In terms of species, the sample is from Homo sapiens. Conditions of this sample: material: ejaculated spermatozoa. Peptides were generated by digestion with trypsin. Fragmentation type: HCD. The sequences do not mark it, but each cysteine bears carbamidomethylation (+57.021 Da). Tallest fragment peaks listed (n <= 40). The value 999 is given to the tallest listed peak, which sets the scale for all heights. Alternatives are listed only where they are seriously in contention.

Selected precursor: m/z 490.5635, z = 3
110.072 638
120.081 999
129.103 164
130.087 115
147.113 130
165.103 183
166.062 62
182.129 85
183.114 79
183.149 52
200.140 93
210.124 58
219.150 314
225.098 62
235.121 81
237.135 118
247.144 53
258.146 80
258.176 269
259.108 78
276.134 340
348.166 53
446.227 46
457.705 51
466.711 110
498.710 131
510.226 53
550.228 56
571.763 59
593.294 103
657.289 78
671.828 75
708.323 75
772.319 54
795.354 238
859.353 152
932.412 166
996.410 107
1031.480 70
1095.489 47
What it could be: {"VFQVHSDFSM(+15.99)EK": "99%"}
Modified residues: oxidation on M10; Calculated monoisotopic mass: 1468.6657 Da; Intensity explained: 77%; Bond coverage: 8 of 11; Observed mass: 1468.669 Da
Labelled peaks:
110.072 638 Imm-H
120.081 999 Imm-F
129.103 164 y1-H2O
130.087 115 y1-NH3
147.113 130 y1
165.103 183 unknown
166.062 62 unknown
182.129 85 unknown
183.114 79 unknown
183.149 52 unknown
200.140 93 unknown
210.124 58 unknown
219.150 314 a2
225.098 62 int. HS
235.121 81 unknown
237.135 118 int. VH
247.144 53 b2
258.146 80 y2-H2O
258.176 269 unknown
259.108 78 unknown
276.134 340 int. FQ
348.166 53 unknown
446.227 46 y4-CH4SO
457.705 51 unknown
466.711 110 y8-CH4SO^2
498.710 131 y8^2
510.226 53 y4
550.228 56 unknown
571.763 59 unknown
593.294 103 y5-CH4SO
657.289 78 y5
671.828 75 unknown
708.323 75 y6-CH4SO
772.319 54 y6
795.354 238 y7-CH4SO
859.353 152 y7
932.412 166 y8-CH4SO
996.410 107 y8
1031.480 70 y9-CH4SO
1095.489 47 y9